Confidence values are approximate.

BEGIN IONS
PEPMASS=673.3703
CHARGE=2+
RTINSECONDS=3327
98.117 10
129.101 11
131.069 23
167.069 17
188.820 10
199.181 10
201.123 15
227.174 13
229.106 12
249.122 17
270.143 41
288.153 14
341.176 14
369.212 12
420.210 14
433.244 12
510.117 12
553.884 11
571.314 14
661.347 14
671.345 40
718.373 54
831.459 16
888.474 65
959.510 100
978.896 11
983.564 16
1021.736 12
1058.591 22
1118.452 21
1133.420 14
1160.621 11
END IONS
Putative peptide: VSTVAGIGIQGTDK
Match probability: 0.99
Close rivals: none found
Mods: none | Elemental formula: C57H100N16O21 | Calculated monoisotopic mass: 1344.7249 Da | Precursor error: +0.9 ppm | Bond coverage: 8 of 13 | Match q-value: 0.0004 | Taxon: Homo sapiens | Precursor neutral mass: 1344.726 Da | Residues the ladder does not order: V1-T3, I9-Q10, T12-K14
Annotation: 129.10 = y1-H2O, 201.12 = TV internal, 270.14 = b3-H2O, 288.15 = b3, 369.21 = b4-H2O, 420.21 = y4, 571.31 = y12-H2O++, 661.35 = y6, 718.37 = y7, 831.46 = y8, 888.47 = y9, 959.51 = y10, 983.56 = b11, 1058.59 = y11

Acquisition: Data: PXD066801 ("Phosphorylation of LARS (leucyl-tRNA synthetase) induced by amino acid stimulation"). The specimen is from Homo sapiens. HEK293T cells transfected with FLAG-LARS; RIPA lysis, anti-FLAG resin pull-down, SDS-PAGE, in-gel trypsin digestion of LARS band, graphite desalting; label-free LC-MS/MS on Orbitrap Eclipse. Conditions of this sample: strain: HEK293T; material: cells; genotype: overexpression of FLAG-tagged LARS; extract: anti-FLAG affinity purification, in-gel digest of LARS band. The peptides result from digestion with trypsin. The mass spectrometer used for acquisition was Orbitrap Eclipse.